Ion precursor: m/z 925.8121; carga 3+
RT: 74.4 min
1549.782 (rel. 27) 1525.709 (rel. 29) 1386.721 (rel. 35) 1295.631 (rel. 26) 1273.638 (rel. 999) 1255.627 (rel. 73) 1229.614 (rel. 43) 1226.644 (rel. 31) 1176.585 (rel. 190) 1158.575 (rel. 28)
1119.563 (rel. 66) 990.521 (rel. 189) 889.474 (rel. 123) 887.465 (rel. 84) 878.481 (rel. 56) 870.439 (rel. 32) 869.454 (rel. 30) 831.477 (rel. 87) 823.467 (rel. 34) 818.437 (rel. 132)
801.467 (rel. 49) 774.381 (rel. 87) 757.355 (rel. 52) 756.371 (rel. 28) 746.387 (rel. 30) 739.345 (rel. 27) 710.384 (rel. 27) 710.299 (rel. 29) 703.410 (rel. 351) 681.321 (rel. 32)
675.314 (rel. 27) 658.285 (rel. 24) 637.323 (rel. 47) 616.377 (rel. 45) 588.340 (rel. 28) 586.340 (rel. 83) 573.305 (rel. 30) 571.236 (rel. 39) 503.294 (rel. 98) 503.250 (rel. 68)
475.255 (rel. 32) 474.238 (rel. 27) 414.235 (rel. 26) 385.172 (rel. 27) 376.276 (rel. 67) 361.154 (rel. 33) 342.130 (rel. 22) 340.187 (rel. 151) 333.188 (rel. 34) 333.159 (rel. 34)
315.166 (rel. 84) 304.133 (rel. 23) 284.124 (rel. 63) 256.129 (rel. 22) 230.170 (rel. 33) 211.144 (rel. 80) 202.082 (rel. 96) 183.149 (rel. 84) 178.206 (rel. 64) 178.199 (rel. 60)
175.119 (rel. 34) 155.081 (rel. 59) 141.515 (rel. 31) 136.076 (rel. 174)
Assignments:
ion	m/z
y13	1273.638
y7	703.410
y12	1176.585
y10	990.521
imm Y	136.076
PLE internal	340.187
y8	818.437
y9	889.474
y5	503.294
b2	202.082
b8	774.381
IP-CO internal	183.149
b9	887.465
b3	315.166
IP internal	211.144
y13-H2O	1255.627
PLEY internal	503.250
y11	1119.563
PGE internal	284.124
PG internal	155.081
b8-NH3	757.355
y13++	637.323
y6	616.377
PGETAD internal	571.236
y14	1386.721
y3	333.188
y1	175.119
b9-CH4SO	823.467
VGM(ox)G internal	361.154
b9-NH3	870.439
b12	1226.644
a8	746.387
b9-H2O	869.454
y12-H2O	1158.575
b8-H2O	756.371
y15	1549.782
PGET internal	385.172
b7	675.314
b8-CH4SO	710.384
b4	414.235
b7-NH3	658.285
VGM(ox) internal	304.133
First choice: SNLVGM(ox)GVIPLEYLPGETADSLGLTGR 0.99
PTMs: oxidation on M6 | Molecular formula: C121H199N31O41S | Calculated monoisotopic mass: 2774.4160 Da | Precursor error: -0.6 ppm | Matched intensity: 81% | Measured neutral mass: 2774.414 Da | Order not shown by the fragments: S1-N2, G5-G7, P10-E12, G23-L24, T25-G26

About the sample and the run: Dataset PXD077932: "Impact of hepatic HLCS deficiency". The biological material was derived from Mus musculus. The sample: run type: fraction series; material: liver; genotype: Hlcs floxed; time: 24 h fasted; tmt mix: eGFP-injected control and iCre-injected Hlcs liver knockout; fraction: 14. Protease: trypsin. Data were collected with HCD fragmentation on Orbitrap Fusion Lumos.